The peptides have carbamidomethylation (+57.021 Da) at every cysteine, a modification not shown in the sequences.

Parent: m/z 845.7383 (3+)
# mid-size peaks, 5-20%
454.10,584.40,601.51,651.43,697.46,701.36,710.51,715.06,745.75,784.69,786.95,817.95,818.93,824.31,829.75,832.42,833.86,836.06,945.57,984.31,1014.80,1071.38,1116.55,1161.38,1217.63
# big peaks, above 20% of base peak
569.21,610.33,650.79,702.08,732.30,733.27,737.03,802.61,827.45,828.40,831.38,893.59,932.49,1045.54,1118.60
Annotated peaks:
454.10: y3
569.21: y4
601.51: b12-18^2
610.33: b12^2
650.79: b13-18^2
710.51: b14^2
732.30: y5
733.27: y5 iso1
737.03: b15-18^2
802.61: b16^2
831.38: y6
832.42: y6 iso1
836.06: y15-18^2
893.59: b18-18^2
932.49: y7
984.31: b19^2
1045.54: y8
1116.55: y9
1118.60: b11
1217.63: y10
Peptide: TGVEM(ox)EALTAVTVTALTVYDM(ox)CK (high)
PTMs: oxidation on M5 and oxidation on M21
Chemical formula: C107H179N25O39S3
Theoretical neutral mass: 2534.1954 Da
Cleavages seen: 10 of 22
From protein: Cyclic pyranopterin monophosphate synthase 3 (moaC3, P9WJR5)
Location: 112-134
Organism: Mycobacterium tuberculosis
Measured neutral mass: 2534.193 Da
Order not shown by the fragments: T1-V11, M21-K23

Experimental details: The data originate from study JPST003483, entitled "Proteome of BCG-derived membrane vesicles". The biological material was derived from Mycobacterium tuberculosis variant bovis BCG. The proteomes of membrane vesicles (extracellular vesicles) from Mycobacterium bovis BCG were compared between two culture conditions: static culture in Sauton's medium, used for vaccine production, and planktonic culture in Mueller-Hinton II broth. Two samples came from each condition. Sample details: strain: BCG; material: membrane vesicles; extract: SDS-PAGE in-gel tryptic digest. Proteins were digested with trypsin. Instrument = LTQ Orbitrap Velos Pro. MS2 resolution: low (0.5 m/z tolerance).